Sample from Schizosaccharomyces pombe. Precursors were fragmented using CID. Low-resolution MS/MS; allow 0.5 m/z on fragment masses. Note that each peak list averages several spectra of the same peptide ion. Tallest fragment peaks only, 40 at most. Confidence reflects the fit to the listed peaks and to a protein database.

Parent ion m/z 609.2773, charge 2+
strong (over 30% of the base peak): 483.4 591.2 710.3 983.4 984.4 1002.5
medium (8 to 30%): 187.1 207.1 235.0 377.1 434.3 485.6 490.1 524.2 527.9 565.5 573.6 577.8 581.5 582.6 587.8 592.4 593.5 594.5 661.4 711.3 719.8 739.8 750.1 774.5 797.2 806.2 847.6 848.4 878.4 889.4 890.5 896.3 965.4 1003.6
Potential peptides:
* SFSWSVFDDK (very high, 99%)
Modifications: none | Theoretical neutral mass: 1216.5401 Da | Explained intensity: 49% | Bond coverage: 5 of 9 | Protein's organism: Schizosaccharomyces pombe | Residues the ladder does not order: S1-F2, S5-V6, D8-K10
Fragment assignments: a2+ (207.1), b2+ (235.0), y3+ (377.1), y8-H2O++ (483.4), b4-H2O+ (490.1), y4+ (524.2), y6+ (710.3), y6+ isotope (711.3), y7-H2O+ (878.4), y7+ (896.3), y8-H2O+ (965.4), y8+ (983.4), y8+ isotope (984.4)